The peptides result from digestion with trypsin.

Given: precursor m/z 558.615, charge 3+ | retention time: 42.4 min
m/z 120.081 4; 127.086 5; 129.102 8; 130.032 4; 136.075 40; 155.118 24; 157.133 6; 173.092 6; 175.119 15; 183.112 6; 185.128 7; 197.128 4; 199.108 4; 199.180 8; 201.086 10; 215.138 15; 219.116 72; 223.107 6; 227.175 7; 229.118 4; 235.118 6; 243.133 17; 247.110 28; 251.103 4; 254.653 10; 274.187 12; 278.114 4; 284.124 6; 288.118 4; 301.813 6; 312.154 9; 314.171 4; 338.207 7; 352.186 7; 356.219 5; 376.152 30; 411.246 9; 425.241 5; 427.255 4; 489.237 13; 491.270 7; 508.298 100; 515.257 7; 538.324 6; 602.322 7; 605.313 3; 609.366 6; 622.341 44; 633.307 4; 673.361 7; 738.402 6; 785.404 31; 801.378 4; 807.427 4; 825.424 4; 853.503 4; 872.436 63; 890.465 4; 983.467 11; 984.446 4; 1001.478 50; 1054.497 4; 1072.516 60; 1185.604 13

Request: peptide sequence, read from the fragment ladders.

The precursor at m/z 558.615, charge 3+, has a neutral mass of 1672.823 Da.

The y series goes from the C-terminus, and its starting value is water plus a proton (19.018):
y1 175.119: +156.101 = R
y2 274.187: +99.068 = V
y3 411.246: +137.059 = H
y4 508.298: +97.052 = P
y5 622.341: +114.043 = N
y6 785.404: +163.063 = Y
y7 872.436: +87.032 = S
y8 1001.478: +129.042 = E
y9 1072.516: +71.038 = A
y10 1185.604: +113.088 = L/I
What is left from the last y ion to MH+: 488.23 = a stretch of undetermined residues

b series read N-terminus first; origin at a proton (1.007):
b2 247.110: +246.103 = perhaps M(+15.99) + V (order unknown)
b3 376.152: +129.042 = E
b4 489.237: +113.085 = L/I
b5 602.322: +113.085 = L/I
b6 673.361: +71.039 = A

Reading, N- to C-terminus: {246.103}ELLAESYNPHVR (unresolved stretches are given as masses). Leu and Ile weigh the same, so both are written L.

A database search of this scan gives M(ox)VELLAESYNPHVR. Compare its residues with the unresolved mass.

246.103 = M(ox)V (calculated 246.104)
Its calculated mass is 1672.824 Da, and the precursor gives 1672.823.

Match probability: 0.99
Fragment assignments:
immonium Y: 136.08
int(LA-CO): 157.13
int(AE-CO): 173.09
y1+: 175.12
b2-CH4SO+: 183.11
int(LA): 185.13
int(LL-CO): 199.18
int(AE): 201.09
int(EL-CO): 215.14
a2+: 219.12
int(SY-CO): 223.11
int(LL): 227.18
int(VE): 229.12
int(PH): 235.12
int(EL): 243.13
b2+: 247.11
int(SY): 251.10
y4++: 254.65
y2+: 274.19
int(YN): 278.11
int(AES): 288.12
b3-CH4SO+: 312.15
int(LAE): 314.17
int(ELL-H2O): 338.21
int(ELL): 356.22
b3+: 376.15
y3+: 411.25
b4-CH4SO+: 425.24
int(ELLA): 427.26
b4+: 489.24
y4-NH3+: 491.27
y4+: 508.30
b5-CH4SO+: 538.32
b5+: 602.32
y5-NH3+: 605.31
y5+: 622.34
b6+: 673.36
b7-CH4SO+: 738.40
y6+: 785.40
y7+: 872.44
y8-H2O+: 983.47
y8-NH3+: 984.45
y8+: 1001.48
y9-H2O+: 1054.50
y9+: 1072.52
y10+: 1185.60